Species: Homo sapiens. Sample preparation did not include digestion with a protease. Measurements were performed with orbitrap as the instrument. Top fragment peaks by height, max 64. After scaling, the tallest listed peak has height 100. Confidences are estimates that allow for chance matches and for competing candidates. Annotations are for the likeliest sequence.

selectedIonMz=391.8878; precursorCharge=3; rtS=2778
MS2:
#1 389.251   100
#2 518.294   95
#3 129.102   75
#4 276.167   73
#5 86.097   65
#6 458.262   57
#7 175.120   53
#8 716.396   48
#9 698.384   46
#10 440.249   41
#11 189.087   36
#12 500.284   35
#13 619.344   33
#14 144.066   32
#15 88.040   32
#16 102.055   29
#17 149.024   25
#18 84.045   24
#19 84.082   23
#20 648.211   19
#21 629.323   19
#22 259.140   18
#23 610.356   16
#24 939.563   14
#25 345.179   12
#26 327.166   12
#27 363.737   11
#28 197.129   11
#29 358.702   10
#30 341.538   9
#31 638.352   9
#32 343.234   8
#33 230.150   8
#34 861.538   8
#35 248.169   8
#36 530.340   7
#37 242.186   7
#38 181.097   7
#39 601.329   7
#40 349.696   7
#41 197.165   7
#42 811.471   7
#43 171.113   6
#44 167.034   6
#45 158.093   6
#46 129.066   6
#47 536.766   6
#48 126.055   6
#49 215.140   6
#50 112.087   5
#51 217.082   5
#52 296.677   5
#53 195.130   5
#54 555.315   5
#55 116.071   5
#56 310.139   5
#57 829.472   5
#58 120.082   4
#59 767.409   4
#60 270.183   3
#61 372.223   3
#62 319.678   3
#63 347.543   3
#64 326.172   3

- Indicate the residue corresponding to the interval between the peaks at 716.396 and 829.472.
  It works out to 113.076, which fits leucine or isoleucine (L/I) (residue mass 113.084).

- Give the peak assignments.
  y_1: 175.120
y_2: 276.167
y_3: 389.251
y_3^2+: 195.130
y_4: 518.294
y_5: 619.344
y_6: 716.396
y_6^2+: 358.702
y_7: 829.472
b_2: 217.082
b_3: 345.179
b_4: 458.262
b_5: 555.315
y_1-NH3: 158.093
y_2-NH3: 259.140
y_3-NH3: 372.223
y_4-H2O: 500.284
y_5-H2O: 601.329
y_6-H2O: 698.384
y_6-H2O^2+: 349.696
y_7-H2O: 811.471
y_8-H2O: 939.563
b_3-H2O: 327.166
b_4-H2O: 440.249
b_6-H2O: 638.352
b_6-H2O^2+: 319.678
a_1: 88.040
a_2: 189.087
internal-IT-H2O: 197.129
internal-IT: 215.140
internal-TK: 230.150
internal-KL: 242.186
internal-TKL: 343.234
imm(E-H2O): 84.045
imm(K-NH3): 84.082
imm(L/I): 86.097
imm(E): 102.055
imm(R-NH3): 112.087

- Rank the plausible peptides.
  1. DTKLPTEITR (confidence 0.99)

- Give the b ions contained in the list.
  b2, b3, b4 and b5.

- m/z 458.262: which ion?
  You are looking at b_4 at m/z 458.262, which corresponds to the first 4 residues (DTKL), charge 1+.

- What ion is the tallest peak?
  You are looking at y_3 at m/z 389.251, which corresponds to the last 3 residues (ITR), charge 1+.